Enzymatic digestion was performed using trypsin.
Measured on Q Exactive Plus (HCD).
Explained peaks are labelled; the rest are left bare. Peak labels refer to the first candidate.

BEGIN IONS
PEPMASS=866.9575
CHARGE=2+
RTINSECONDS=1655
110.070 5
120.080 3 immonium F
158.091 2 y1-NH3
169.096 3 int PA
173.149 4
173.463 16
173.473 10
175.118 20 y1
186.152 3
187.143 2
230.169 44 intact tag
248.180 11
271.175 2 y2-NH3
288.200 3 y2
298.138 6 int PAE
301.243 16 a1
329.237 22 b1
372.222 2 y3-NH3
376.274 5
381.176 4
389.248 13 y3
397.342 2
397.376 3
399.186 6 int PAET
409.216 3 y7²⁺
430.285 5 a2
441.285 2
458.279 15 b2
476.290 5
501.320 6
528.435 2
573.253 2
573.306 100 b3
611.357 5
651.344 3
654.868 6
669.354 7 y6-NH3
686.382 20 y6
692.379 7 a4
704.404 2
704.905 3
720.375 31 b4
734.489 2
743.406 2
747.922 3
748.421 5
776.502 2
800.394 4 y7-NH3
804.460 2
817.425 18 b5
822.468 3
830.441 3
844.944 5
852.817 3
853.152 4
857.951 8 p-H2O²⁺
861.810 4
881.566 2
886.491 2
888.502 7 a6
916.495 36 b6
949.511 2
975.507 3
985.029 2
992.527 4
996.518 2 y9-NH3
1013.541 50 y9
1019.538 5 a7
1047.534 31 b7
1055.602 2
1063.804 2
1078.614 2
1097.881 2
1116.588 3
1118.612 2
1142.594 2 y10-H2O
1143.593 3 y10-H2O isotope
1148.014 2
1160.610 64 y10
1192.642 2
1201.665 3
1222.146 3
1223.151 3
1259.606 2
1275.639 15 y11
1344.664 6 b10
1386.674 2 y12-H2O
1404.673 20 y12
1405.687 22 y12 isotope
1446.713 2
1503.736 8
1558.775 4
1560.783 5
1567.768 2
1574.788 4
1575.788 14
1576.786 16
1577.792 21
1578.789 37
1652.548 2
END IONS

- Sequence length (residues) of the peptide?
  13 residues in total.

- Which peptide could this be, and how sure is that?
    [+229.1629]-VEDFPVMPAETIR [99%]

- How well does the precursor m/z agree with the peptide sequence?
  Error in ppm: -3.7 (calculated m/z 866.9607).

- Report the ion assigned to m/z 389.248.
  m/z 389.248, ion y3, the last 3 residues (TIR), charge 1+.

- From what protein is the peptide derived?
  Amine oxidase (CTHT_0016800, G0S2D0, Chaetomium thermophilum), residues 644 to 656.